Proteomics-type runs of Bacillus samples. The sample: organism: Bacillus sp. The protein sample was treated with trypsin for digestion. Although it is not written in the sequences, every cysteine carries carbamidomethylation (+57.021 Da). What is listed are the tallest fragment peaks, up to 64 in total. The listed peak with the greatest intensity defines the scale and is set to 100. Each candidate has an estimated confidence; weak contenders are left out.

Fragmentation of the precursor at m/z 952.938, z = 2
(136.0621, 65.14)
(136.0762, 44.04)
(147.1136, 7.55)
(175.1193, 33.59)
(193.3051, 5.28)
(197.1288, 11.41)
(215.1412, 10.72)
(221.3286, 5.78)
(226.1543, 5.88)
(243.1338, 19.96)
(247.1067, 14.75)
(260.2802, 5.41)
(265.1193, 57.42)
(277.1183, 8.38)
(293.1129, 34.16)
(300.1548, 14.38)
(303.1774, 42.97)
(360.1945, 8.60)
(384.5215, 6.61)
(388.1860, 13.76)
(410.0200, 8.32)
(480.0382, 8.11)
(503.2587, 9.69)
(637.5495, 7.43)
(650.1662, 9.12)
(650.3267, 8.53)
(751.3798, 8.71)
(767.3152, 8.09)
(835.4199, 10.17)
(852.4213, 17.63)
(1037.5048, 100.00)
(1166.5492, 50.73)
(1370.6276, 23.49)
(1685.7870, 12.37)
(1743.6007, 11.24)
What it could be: {"EYLEGFEGQTTFAEQR": "99%"}
Elemental formula: C84H121N21O30; Calculated monoisotopic mass: 1903.8588 Da; Cleavages seen: 10 of 15; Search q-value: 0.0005
Peak identities: 175.1193 y1, 303.1774 y2, 503.2587 y4, 650.3267 y5, 751.3798 y6, 852.4213 y7, 1037.5048 y9, 1166.5492 y10, 1370.6276 y12, 293.1129 b2, 388.1860 b3-18, 265.1193 a2, 215.1412 internal LE-28, 243.1338 internal LE, 277.1183 internal FE, 300.1548 internal LEG, 136.0762 immonium Y